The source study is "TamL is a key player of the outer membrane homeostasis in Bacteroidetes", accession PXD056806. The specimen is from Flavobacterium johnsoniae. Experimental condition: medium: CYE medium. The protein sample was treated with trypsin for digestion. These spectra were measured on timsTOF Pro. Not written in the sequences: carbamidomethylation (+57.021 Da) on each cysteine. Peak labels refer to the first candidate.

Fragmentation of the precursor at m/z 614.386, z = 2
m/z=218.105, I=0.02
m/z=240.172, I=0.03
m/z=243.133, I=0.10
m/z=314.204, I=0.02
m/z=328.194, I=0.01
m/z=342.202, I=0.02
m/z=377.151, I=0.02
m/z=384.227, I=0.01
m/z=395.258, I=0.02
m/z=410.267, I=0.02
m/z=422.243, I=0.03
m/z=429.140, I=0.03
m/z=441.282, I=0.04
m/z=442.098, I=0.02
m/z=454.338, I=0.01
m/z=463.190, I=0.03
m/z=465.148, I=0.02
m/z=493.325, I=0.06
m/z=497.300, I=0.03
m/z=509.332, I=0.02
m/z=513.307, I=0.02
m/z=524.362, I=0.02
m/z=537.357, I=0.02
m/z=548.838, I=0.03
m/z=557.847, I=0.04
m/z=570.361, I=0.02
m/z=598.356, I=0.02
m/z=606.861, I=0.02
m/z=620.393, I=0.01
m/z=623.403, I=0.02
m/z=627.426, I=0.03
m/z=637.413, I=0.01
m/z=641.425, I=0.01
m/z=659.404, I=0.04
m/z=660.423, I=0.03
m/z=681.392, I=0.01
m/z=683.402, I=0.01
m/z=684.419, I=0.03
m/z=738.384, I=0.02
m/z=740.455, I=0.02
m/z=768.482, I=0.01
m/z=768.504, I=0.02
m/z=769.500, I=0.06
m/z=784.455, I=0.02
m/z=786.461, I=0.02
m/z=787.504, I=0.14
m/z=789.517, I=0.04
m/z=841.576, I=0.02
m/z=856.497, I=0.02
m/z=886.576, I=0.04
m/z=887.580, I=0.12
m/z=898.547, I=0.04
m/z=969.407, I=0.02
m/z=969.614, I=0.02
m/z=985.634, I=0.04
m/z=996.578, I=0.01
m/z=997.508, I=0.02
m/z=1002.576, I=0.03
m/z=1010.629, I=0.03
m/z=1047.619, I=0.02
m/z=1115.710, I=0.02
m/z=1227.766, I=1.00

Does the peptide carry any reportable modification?
No, none.

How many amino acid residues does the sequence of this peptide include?
The peptide is 11 residues long.

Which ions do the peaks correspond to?
659.40 -> y6, 787.50 -> y7 +K, 886.58 -> y8 +V, 985.63 -> y9 +V, 493.33 -> y9(2+), 557.85 -> y10(2+) +E, 243.13 -> b2 +LE, 342.20 -> b3 +V, 683.40 -> b6 +VKN, 784.46 -> b7 +T, 1010.63 -> b9 +LL, 769.50 -> y7-18, 548.84 -> y10-18(2+), 497.30 -> b9-17(2+), 314.20 -> a3, 1227.77 -> precursor, 441.28 -> VVKN internal

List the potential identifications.
  LEVVKNTLLAK: secure

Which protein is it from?
Large ribosomal subunit protein uL10 (rplJ, A5FIJ1), residues 50 to 60.